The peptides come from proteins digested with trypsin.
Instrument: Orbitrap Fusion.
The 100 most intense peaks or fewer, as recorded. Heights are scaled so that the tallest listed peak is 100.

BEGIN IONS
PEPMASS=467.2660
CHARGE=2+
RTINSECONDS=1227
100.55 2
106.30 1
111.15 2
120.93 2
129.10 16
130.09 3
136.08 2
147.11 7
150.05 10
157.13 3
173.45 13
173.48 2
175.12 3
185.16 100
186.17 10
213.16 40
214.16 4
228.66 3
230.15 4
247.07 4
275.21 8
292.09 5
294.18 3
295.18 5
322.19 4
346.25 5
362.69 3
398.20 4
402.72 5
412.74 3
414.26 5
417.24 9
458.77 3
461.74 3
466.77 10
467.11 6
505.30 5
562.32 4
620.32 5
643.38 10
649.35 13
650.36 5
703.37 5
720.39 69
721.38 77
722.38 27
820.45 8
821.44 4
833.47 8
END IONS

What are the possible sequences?
IVTDETKK, probability 0.99

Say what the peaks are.
129.10 -> y(1)-H2O, 130.09 -> y(1)-NH3, 147.11 -> y(1), 185.16 -> a(2), 186.17 -> a(2) M+1, 213.16 -> b(2), 214.16 -> b(2) M+1, 230.15 -> internal TK, 275.21 -> y(2), 505.30 -> y(4), 620.32 -> y(5), 703.37 -> y(6)-H2O, 721.38 -> y(6), 722.38 -> y(6) M+1, 820.45 -> y(7)

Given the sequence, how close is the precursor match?
m/z (calc) = 467.2662; error = -0.4 ppm.